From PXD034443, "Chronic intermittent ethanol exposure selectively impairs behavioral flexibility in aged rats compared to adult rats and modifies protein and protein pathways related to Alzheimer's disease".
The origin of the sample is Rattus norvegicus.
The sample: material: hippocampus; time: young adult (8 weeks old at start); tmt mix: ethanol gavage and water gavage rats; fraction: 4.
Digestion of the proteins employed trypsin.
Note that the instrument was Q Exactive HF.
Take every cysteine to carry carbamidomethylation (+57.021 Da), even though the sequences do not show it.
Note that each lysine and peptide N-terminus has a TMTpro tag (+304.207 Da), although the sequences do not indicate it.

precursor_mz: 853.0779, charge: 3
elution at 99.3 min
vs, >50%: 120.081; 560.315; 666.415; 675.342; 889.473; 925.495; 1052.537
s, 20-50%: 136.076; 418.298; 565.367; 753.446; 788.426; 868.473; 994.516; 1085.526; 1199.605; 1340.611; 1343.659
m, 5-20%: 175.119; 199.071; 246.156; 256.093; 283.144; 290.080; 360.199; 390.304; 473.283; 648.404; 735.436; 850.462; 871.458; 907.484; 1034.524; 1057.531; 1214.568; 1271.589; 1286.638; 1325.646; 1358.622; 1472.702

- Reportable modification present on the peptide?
  No, nothing to report.

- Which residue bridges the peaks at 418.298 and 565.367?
  Measured gap 147.069 versus residue mass 147.068: a match to phenylalanine (F).

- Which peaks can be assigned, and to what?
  {"y1": 175.119, "y2": 246.156, "y3": 360.199, "y4": 473.283, "y5": 560.315, "y6": 675.342, "y7": 788.426, "y8": 889.473, "y9": 1052.537, "y10": 1199.605, "y11": 1286.638, "y12": 1343.659, "y13": 1472.702, "b1": 418.298, "b2": 565.367, "b3": 666.415, "b4": 753.446, "b5": 868.473, "b6": 925.495, "b7": 1085.526, "b8": 1214.568, "b9": 1271.589, "b10": 1358.622, "y8-H2O": 871.458, "y9-H2O": 1034.524, "y12-H2O": 1325.646, "b3-H2O": 648.404, "b4-H2O": 735.436, "b5-H2O": 850.462, "b6-H2O": 907.484, "b10-H2O": 1340.611, "a1": 390.304, "a7": 1057.531, "internal-CE": 290.080, "Imm-F": 120.081, "Imm-Y": 136.076}

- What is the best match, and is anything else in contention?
  LFTSDGCEGSFYTLDSLNAR (prob. 99%)

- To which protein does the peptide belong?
  Huntingtin (Htt, P51111), residues 1773 to 1792.

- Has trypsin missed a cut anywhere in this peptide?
  No.